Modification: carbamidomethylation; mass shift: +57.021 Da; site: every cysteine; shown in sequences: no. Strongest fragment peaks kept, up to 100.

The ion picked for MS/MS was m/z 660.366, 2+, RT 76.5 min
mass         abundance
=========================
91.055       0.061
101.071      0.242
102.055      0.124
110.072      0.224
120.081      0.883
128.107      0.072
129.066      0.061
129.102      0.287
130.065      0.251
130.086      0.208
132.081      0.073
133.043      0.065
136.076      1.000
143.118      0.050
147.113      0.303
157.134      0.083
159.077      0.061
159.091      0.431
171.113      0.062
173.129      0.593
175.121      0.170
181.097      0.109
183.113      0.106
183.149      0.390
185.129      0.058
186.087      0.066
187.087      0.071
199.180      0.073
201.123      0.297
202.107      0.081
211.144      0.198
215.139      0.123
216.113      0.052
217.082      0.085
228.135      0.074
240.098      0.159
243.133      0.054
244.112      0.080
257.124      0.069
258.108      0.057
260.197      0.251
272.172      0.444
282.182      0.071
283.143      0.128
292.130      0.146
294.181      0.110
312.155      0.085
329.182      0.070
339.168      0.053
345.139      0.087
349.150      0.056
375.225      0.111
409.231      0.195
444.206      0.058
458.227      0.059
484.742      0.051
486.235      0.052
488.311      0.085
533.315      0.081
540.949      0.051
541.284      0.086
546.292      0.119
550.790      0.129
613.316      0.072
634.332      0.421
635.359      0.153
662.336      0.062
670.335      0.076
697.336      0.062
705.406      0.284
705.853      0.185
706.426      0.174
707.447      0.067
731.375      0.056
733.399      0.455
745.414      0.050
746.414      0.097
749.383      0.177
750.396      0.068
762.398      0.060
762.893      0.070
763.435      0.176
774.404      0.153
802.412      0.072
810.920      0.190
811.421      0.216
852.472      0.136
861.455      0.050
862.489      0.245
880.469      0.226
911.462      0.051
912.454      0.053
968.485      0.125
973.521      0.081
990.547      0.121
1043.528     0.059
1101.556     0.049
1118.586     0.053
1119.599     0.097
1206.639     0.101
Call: ISEQVQFLDIK
Posterior probability: 0.99
Chemical formula: C60H98N14O19
Explained intensity: 32%
Backbone bonds with an ion: 9 of 10
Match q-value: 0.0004
Protein: Antiviral innate immune response effector IFIT1 (Ifit1, Q64282)
Position in protein: 39-49
Stretches of unproven order: Q6-F7
Annotation: 101.071 = immonium Q, 102.055 = immonium E, 120.081 = immonium F, 129.102 = y1-H2O, 130.086 = y1-NH3, 147.113 = y1, 173.129 = a2, 183.113 = b2-H2O, 201.123 = b2, 260.197 = y2, 312.155 = b3-H2O, 345.139 = internal SEQ, 375.225 = y3, 444.206 = internal SEQV, 458.227 = b4, 488.311 = y4, 745.414 = y6-H2O, 746.414 = y6-NH3, 763.435 = y6, 862.489 = y7, 973.521 = y8-NH3, 990.547 = y8, 1119.599 = y9, 1206.639 = y10

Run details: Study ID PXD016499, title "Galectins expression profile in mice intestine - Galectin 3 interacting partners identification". The sample was sourced from Mus musculus. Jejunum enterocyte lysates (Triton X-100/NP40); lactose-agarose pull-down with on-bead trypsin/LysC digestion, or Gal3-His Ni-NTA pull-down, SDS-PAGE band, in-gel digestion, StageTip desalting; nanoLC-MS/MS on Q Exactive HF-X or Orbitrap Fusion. Conditions of this sample: strain: C57BL/6; material: jejunum enterocytes. Protease: trypsin. Fragment ions were generated by HCD.